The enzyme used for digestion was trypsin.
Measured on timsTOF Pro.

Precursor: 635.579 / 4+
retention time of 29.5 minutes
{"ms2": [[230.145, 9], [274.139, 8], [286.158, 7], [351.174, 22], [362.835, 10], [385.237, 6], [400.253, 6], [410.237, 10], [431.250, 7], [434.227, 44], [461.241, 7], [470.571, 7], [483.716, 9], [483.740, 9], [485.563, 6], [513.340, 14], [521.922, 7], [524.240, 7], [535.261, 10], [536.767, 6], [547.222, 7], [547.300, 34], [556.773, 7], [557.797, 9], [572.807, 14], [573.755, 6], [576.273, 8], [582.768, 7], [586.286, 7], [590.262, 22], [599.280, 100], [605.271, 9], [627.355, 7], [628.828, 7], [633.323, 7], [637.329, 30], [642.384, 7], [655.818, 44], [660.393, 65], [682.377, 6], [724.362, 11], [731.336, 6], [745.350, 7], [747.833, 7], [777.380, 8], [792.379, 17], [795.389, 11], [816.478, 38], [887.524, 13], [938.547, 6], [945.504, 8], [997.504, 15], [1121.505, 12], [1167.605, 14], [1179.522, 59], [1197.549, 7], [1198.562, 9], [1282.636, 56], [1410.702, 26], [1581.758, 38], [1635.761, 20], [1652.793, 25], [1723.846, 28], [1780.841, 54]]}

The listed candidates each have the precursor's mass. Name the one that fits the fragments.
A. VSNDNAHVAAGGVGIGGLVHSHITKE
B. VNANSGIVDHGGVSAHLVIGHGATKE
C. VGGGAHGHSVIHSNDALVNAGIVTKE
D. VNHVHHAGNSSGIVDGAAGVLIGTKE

VNHVHHAGNSSGIVDGAAGVLIGTKE, candidate D. Matches among the b and y ions: 1 for A, 1 for B, 1 for C and 17 for D.

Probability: 99%
Peak assignments: 351.17 b3 | 400.25 IGTK internal | 434.23 y4 | 470.57 b14^3 | 483.74 b9^2 | 547.30 y5 | 599.28 b12^2 | 642.38 y6-18 | 655.82 b13^2 | 660.39 y6 | 724.36 b6 | 777.38 b7-18 | 795.39 b7 | 816.48 y8 | 887.52 y9 | 1179.52 b12-18 | 1197.55 b12 | 1198.56 b12+i | 1581.76 b16 | 1635.76 b17-17 | 1652.79 b17 | 1723.85 b18 | 1780.84 b19